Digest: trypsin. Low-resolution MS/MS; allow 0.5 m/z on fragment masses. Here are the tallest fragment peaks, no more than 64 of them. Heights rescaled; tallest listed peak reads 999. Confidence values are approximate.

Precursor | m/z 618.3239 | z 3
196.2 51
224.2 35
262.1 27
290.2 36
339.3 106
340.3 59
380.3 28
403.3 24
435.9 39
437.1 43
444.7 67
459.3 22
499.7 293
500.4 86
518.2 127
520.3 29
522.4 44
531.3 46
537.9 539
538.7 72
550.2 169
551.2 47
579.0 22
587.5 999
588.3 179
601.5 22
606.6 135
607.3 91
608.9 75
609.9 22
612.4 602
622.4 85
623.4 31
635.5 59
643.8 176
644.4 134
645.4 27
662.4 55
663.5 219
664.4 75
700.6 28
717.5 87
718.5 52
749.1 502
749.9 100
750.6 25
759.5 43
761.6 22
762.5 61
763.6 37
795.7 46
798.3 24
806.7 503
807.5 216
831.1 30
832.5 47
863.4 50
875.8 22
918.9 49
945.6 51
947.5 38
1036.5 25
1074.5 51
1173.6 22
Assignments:
224.2	b_2-H2O
339.3	b_3-H2O
459.3	y_4
499.7	y_13+++
500.4	y_8-H2O++
537.9	y_9++
550.2	b_5-NH3
551.2	b_5-NH3 isotope
587.5	y_10++
607.3	b_11-H2O++
612.4	precursor-H2O+++
622.4	y_5
623.4	y_5 isotope
643.8	y_11++
662.4	b_6-H2O
663.5	b_6-NH3
664.4	b_6-NH3 isotope
700.6	y_12++
749.1	y_13++
759.5	y_6
762.5	b_7-NH3
763.6	b_7-NH3 isotope
806.7	y_14++
947.5	b_9-H2O
1074.5	y_9
1173.6	y_10
Likeliest peptide: QLDPLIVGEEHYNVAR [confident]
PTMs: none
Chemical formula: C82H129N23O26
Calculated monoisotopic mass: 1851.9479 Da
Bonds covered: 9 of 15
Stretches of unproven order: Q1-L2, G8-E10, N13-R16